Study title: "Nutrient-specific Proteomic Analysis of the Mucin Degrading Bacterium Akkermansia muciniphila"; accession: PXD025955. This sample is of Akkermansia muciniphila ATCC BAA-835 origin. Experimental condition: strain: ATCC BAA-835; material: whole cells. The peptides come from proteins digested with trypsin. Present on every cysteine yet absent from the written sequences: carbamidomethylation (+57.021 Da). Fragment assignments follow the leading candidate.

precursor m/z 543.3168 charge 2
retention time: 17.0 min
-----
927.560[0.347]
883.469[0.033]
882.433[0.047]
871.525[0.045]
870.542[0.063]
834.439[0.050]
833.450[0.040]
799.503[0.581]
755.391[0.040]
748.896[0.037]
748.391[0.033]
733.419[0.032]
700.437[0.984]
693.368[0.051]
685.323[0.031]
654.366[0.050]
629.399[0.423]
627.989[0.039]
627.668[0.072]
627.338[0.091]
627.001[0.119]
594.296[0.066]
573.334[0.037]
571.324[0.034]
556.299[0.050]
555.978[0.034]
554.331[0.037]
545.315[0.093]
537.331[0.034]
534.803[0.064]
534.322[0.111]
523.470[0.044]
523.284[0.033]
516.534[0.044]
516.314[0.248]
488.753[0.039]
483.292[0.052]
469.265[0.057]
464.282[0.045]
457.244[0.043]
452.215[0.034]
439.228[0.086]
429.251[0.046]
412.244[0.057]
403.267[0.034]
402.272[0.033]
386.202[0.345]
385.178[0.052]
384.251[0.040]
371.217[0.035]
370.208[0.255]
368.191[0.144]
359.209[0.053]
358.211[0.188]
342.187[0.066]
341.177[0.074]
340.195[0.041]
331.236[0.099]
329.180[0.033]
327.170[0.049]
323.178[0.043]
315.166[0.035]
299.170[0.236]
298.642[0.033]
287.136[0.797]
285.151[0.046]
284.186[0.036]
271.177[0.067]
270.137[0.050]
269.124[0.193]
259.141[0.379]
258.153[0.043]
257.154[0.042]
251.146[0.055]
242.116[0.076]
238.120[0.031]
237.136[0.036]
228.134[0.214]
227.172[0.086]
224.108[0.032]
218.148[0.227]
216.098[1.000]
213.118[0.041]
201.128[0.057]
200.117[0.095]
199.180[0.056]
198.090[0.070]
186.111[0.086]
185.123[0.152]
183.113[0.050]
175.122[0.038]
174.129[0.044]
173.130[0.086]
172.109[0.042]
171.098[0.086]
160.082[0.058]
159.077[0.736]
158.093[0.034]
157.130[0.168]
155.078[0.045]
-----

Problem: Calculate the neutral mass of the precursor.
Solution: Mass (neutral) 1084.619 Da, computed as (m/z − 1.00728) × 2.

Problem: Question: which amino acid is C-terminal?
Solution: Lysine (K).

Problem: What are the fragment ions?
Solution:
b2	159.08
b2 iso1	160.08
b3-H2O	198.09
b3	216.10
y2	218.15
internal IN	228.13
a4	259.14
b4-H2O	269.12
b4	287.14
internal AIN	299.17
y3	331.24
a5	358.21
b5-H2O	368.19
internal AINA	370.21
b5	386.20
y4	402.27
b6-H2O	439.23
b6	457.24
y10^2+	464.28
y5	516.31
precursor-H2O^2+	534.32
precursor-NH3^2+	534.80
y6	629.40
y7	700.44
y8	799.50
y9	870.54
y10	927.56

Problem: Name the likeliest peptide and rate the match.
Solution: SAGAVAINAIAK
How sure: probable

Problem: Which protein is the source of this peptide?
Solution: Transketolase (Amuc_0530, B2UNZ8), residues 371 to 382.

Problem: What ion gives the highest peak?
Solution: The identity of the m/z 216.098 peak is b3: the first 3 residues (SAG), charge 1+.

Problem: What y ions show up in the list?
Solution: y2, y3, y4, y5, y6, y7, y8, y9 and y10.

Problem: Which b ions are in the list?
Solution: b2, b3, b4, b5 and b6.